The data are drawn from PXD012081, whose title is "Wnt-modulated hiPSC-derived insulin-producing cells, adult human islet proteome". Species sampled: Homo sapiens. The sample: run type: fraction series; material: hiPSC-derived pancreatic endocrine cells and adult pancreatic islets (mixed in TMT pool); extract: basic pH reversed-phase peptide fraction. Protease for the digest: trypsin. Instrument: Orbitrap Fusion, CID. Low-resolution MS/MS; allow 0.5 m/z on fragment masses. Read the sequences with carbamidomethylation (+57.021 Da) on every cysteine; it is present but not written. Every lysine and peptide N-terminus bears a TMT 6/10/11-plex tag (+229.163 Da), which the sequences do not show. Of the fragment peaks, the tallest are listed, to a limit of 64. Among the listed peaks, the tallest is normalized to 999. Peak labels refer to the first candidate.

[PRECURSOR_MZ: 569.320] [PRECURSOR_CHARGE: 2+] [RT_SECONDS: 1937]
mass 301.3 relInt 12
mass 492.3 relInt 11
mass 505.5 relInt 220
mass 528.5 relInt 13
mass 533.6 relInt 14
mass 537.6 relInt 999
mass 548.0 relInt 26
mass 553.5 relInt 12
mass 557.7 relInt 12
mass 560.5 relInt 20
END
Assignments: none made
Hits: {"VM[+15.9949]M[+15.9949]VALGR": 0.60, "another sequence or form": 0.40}
Measured neutral mass: 1136.625 Da